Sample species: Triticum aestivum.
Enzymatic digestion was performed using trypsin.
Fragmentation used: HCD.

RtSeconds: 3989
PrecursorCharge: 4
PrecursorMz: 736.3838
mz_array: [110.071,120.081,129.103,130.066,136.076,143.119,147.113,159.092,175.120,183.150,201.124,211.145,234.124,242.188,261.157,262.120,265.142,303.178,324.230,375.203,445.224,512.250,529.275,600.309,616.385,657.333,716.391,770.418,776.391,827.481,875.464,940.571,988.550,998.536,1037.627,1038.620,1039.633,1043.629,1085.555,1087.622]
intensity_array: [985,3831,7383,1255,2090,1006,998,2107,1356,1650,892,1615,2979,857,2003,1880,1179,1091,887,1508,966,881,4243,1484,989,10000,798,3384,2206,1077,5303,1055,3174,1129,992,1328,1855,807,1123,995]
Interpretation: KLQDAGYVIVGNIGDQWSDLLGAPEGAR
Reliability: 55%
Other contenders: KLQDAGYVIVGNIGDQWSDILGAPEGAR, 30%
The I/L forms fit the peaks equally well.
Measured neutral mass: 2941.506 Da
Fragment annotation (top candidate): 175.120 [y1], 303.178 [y3], 529.275 [y5], 265.142 [y5^2], 600.309 [y6], 657.333 [y7], 770.418 [y8], 998.536 [y10], 1085.555 [y11], 242.188 [b2], 776.391 [b7], 875.464 [b8], 988.550 [b9], 1087.622 [b10], 512.250 [y5-NH3], 136.076 [imm(Y)], 159.092 [imm(W)]
Apparently also in the isolation window: NFLKLPNIKVPLILGVWGGK, 3+, precursor 736.13. Ions: 147.113 [y1], 261.157 [y3], 262.120 [b2], 375.203 [b3], 616.385 [b5], 827.481 [b7], 940.571 [b8], 1039.633 [y10]